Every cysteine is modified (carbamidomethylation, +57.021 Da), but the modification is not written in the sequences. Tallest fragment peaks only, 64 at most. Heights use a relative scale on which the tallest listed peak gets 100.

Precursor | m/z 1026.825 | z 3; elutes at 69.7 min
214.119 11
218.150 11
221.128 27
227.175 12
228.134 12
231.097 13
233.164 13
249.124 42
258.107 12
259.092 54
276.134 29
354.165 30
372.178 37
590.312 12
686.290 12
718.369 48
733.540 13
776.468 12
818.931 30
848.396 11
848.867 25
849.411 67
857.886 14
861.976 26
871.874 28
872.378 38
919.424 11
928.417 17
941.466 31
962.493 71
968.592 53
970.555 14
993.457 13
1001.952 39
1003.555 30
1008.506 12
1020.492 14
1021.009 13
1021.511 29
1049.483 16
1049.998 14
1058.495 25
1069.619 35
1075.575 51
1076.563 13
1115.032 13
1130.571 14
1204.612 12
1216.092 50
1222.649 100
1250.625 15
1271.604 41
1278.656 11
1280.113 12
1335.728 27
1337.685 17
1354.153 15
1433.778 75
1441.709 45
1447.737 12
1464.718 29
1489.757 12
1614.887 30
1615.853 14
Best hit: EELFQGDAFHQSDTHIFIIMGASGDLAK via the M+1 peak
Posterior probability: 0.90
Other contenders: none
Modified residues: none; Molecular formula: C137H205N35O44S; Theoretical neutral mass: 3076.4600 Da; Share of listed intensity explained: 56%; Bonds covered: 13 of 27; Protein: Glucose-6-phosphate 1-dehydrogenase (G6PD, P11413); Protein's organism: Homo sapiens
Peak labels:
- 218.150: y2
- 227.175: int(II)
- 231.097: a2
- 259.092: b2
- 276.134: int(FQ)
- 354.165: b3-H2O
- 372.178: b3
- 590.312: y6
- 686.290: b12-H2O^2
- 718.369: y8
- 849.411: y9
- 871.874: b15^2
- 872.378: b8-H2O
- 919.424: b16-H2O^2
- 928.417: b16^2
- 962.493: y10
- 1001.952: b17^2
- 1020.492: parent-H2O^3
- 1021.009: y19^2
- 1021.511: y19^2 iso1
- 1049.483: b18-H2O^2
- 1049.998: b18-NH3^2
- 1058.495: b18^2
- 1075.575: y11
- 1115.032: b19^2
- 1216.092: y23^2
- 1222.649: y12
- 1271.604: y24-NH3^2
- 1280.113: y24^2
- 1335.728: y13

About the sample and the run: Source organism: Homo sapiens. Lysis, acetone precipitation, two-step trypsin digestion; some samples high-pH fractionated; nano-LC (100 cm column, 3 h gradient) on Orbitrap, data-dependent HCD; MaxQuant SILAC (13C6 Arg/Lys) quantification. Sample conditions: strain: HCA2-hTert; material: primary fibroblasts; genotype: ATG7 knockout; treatment: heavy SILAC labeling (13C6 Arg, 13C6 Lys); time: 2 days of labeling; medium: SILAC MEM with 15% dialyzed FBS; setting: confluent quiescent culture. Enzyme used for proteolysis: trypsin. Method used for fragmentation: HCD.